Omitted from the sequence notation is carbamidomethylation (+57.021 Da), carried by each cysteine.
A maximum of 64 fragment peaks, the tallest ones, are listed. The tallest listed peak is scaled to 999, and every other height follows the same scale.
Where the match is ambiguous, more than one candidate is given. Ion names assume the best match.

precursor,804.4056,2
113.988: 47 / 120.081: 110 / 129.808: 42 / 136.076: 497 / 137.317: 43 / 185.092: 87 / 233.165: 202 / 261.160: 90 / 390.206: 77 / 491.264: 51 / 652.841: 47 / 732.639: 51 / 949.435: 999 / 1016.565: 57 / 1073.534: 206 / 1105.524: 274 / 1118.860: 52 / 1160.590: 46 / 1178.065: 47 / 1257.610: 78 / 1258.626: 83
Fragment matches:
- 949.435: y8
- 1105.524: y10 +GV
- 261.160: b2 +LF
- 390.206: b3 +E
- 1160.590: b10
- 233.165: a2
- 120.081: imm(F)
Best candidate: LFELGVPFQEGSER [0.90]
PTMs: none; Molecular formula: C73H110N18O23; Theoretical neutral mass: 1606.7991 Da; Precursor mass error: -1.5 ppm; Backbone bonds with an ion: 5 of 13; Precursor neutral mass: 1606.797 Da; Order not fixed by the main ion series: L1-F2, G5-V6, P7-E10, G11-R14

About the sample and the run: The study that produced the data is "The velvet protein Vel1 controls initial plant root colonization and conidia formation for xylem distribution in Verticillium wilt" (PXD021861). The sample derives from Verticillium dahliae JR2. Sample details: strain: JR2; material: mycelium; medium: potato dextrose medium; time: 72 h growth; extract: GFP-Trap affinity pull-down. For digestion, trypsin was used. Acquired on Q Exactive HF. Note that fragments of known charge are reported as if singly charged.